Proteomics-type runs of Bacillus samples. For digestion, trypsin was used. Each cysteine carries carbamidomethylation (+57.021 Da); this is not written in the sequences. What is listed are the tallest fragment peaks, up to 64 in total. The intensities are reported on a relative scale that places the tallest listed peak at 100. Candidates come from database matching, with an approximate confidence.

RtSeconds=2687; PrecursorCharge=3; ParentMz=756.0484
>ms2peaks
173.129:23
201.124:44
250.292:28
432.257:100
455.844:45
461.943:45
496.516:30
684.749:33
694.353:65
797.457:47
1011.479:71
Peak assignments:
ion	m/z
y(3)	432.257
y(5)	694.353
y(8)	1011.479
b(2)	201.124
b(7)	797.457
a(2)	173.129
Candidates, best first:
- VTQIRAQVEETTSEFDREK | 90%
Modifications: none
Calculated monoisotopic mass: 2265.1237 Da
Share of listed intensity explained: 66%
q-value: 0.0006
Neutral mass: 2265.123 Da
Residues the ladder does not order: V1-T2, Q3-Q7, V8-T11, T12-E14, F15-D16, R17-K19